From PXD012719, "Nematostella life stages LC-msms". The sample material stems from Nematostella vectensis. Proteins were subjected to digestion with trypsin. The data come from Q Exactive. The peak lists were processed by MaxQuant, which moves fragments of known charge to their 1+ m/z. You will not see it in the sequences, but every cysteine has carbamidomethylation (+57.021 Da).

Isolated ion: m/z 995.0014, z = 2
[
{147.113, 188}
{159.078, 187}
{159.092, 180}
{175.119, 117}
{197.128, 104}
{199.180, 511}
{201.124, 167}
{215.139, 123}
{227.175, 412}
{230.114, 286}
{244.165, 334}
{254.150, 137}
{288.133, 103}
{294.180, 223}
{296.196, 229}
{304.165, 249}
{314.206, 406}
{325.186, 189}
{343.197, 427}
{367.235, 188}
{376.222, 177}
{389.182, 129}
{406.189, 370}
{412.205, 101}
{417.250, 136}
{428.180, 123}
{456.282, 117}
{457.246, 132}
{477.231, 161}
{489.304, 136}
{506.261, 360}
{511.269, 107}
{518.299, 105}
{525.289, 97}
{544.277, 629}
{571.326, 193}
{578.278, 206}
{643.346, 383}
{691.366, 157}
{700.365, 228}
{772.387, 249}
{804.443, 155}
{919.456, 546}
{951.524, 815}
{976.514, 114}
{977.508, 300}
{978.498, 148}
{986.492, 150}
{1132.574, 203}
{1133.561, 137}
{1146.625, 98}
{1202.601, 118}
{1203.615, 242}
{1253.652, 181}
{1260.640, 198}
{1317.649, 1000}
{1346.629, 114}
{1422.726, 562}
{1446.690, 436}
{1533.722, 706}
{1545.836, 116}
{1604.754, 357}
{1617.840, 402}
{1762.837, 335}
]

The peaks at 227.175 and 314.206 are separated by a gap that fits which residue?
The gap comes to 87.031. The residue that fits is serine (S), residue mass 87.032.

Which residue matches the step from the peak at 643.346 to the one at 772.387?
It works out to 129.041, which fits glutamate (E) (residue mass 129.043).

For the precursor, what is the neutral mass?
The m/z less the proton mass (1.00728), all multiplied by 2, is 1987.988 Da.

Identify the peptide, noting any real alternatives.
1. IISAASEGGANVFEVSYFK (confidence 99%)

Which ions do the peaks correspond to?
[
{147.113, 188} y1
{159.078, 187} none
{159.092, 180} none
{175.119, 117} none
{197.128, 104} none
{199.180, 511} a2
{201.124, 167} internal IS
{215.139, 123} none
{227.175, 412} b2
{230.114, 286} internal SAA
{244.165, 334} none
{254.150, 137} none
{288.133, 103} none
{294.180, 223} y2
{296.196, 229} b3-18
{304.165, 249} none
{314.206, 406} b3
{325.186, 189} none
{343.197, 427} internal ISAA
{367.235, 188} b4-18
{376.222, 177} none
{389.182, 129} none
{406.189, 370} none
{412.205, 101} none
{417.250, 136} none
{428.180, 123} none
{456.282, 117} b5
{457.246, 132} y3
{477.231, 161} none
{489.304, 136} none
{506.261, 360} none
{511.269, 107} none
{518.299, 105} none
{525.289, 97} none
{544.277, 629} y4
{571.326, 193} none
{578.278, 206} none
{643.346, 383} y5
{691.366, 157} none
{700.365, 228} none
{772.387, 249} y6
{804.443, 155} none
{919.456, 546} y7
{951.524, 815} none
{976.514, 114} none
{977.508, 300} none
{978.498, 148} none
{986.492, 150} precursor-17^2+
{1132.574, 203} y9
{1133.561, 137} none
{1146.625, 98} none
{1202.601, 118} none
{1203.615, 242} y10
{1253.652, 181} none
{1260.640, 198} y11
{1317.649, 1000} y12
{1346.629, 114} none
{1422.726, 562} none
{1446.690, 436} y13
{1533.722, 706} y14
{1545.836, 116} none
{1604.754, 357} y15
{1617.840, 402} none
{1762.837, 335} y17
]

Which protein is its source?
Aspartate--tRNA ligase, cytoplasmic (NEMVEDRAFT_v1g205625, A7S265), residues 228 to 246.

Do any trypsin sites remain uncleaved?
Zero.